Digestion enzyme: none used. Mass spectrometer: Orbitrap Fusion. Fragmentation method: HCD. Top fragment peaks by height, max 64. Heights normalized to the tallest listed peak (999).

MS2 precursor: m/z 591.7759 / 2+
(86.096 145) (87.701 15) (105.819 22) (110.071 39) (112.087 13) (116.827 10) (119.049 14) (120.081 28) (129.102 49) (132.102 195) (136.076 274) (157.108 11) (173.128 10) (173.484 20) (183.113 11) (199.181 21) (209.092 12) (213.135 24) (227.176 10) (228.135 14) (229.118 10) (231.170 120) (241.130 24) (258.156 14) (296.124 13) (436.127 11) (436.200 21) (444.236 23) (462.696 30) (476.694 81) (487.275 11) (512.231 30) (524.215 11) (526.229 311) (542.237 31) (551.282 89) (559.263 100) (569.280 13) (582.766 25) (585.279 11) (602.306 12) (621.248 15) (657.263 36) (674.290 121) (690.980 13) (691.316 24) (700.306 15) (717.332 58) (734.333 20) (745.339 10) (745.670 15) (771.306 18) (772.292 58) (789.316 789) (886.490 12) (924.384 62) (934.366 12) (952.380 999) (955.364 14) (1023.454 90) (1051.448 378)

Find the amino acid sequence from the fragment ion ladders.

Converting the precursor at m/z 591.7759 (2+) to neutral mass gives 1181.537 Da.

The b series goes from the N-terminus, and its starting value is a proton (1.007):
b2 258.156: +257.149 = perhaps E + K, or R + T (order unknown)
b3 444.236: +186.080 = W
b4 559.263: +115.027 = D
b5 674.290: +115.027 = D
b6 789.316: +115.026 = D
b7 952.380: +163.064 = Y
b8 1051.448: +99.068 = V
From the end of the b ladder to the whole peptide (MH+, less water): 113.09 = L/I

What the steps support is [257.149]WDDDYVL; they leave the rest open. L is written for L/I.

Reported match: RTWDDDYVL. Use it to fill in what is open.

257.149: RT, 257.149 by calculation
The whole peptide comes to 1181.535 Da, against 1181.537 measured.

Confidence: 0.99
Fragment matches: [(86.10, "immonium L/I"), (112.09, "immonium R-NH3"), (132.10, "y1"), (136.08, "immonium Y"), (231.17, "y2"), (241.13, "b2-NH3"), (258.16, "b2"), (444.24, "b3"), (476.69, "b7++"), (526.23, "b8++"), (542.24, "b4-NH3"), (559.26, "b4"), (582.77, "precursor-H2O++"), (657.26, "b5-NH3"), (674.29, "b5"), (771.31, "b6-H2O"), (772.29, "b6-NH3"), (789.32, "b6"), (924.38, "a7"), (934.37, "b7-H2O"), (952.38, "b7"), (1023.45, "a8"), (1051.45, "b8")]